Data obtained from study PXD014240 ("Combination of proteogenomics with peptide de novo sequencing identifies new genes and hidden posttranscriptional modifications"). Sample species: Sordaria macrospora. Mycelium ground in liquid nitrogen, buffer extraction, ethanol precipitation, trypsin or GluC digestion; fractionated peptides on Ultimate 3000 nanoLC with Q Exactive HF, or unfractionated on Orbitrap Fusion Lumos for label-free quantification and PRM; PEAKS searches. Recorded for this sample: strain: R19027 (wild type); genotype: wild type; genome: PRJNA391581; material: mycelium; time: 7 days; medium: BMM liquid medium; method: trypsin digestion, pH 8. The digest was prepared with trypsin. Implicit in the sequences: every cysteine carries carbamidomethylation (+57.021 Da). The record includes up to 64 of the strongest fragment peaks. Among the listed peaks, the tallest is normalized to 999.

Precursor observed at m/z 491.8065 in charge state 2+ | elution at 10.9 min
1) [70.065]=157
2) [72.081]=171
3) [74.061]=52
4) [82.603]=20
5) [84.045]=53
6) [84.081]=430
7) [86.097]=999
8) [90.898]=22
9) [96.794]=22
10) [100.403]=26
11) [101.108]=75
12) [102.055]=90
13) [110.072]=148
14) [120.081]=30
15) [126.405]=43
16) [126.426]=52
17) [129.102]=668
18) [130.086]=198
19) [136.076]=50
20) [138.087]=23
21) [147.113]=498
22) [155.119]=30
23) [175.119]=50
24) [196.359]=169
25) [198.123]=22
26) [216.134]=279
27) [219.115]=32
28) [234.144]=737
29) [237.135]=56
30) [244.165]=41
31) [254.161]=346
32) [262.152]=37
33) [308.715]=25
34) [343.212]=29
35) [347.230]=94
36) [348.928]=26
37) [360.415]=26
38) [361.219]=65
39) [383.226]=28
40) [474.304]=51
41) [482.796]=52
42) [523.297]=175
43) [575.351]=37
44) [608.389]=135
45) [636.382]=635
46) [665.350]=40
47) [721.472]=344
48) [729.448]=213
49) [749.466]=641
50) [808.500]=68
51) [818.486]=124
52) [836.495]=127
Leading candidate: PRPATLLSK
Probability correct: 99%
Modifications: none
Calculated mass: 981.5971 Da
Share of listed intensity explained: 84%
Backbone bonds with an ion: 5 of 8
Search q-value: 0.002
From protein: Eukaryotic translation initiation factor 3 subunit B (PRT1, A0A8S9A3D2)
Position in protein: 613-621
Observed mass: 981.598 Da
Residues whose order the peaks leave open: P1-R2, P3-T5
Peaks accounted for:
| m/z | ion |
|---|---|
| 70.065 | imm. P |
| 74.061 | imm. T |
| 84.081 | imm. K-NH3 |
| 86.097 | imm. L/I |
| 101.108 | imm. K |
| 129.102 | y1-H2O |
| 130.086 | y1-NH3 |
| 147.113 | y1 |
| 216.134 | y2-H2O |
| 234.144 | y2 |
| 237.135 | b2-NH3 |
| 254.161 | b2 |
| 262.152 | b5(2+) |
| 347.230 | y3 |
| 383.226 | PATL internal |
| 482.796 | parent-H2O(2+) |
| 523.297 | b5 |
| 608.389 | a6 |
| 636.382 | b6 |
| 721.472 | a7 |
| 729.448 | y7 |
| 749.466 | b7 |
| 808.500 | a8 |
| 818.486 | b8-H2O |
| 836.495 | b8 |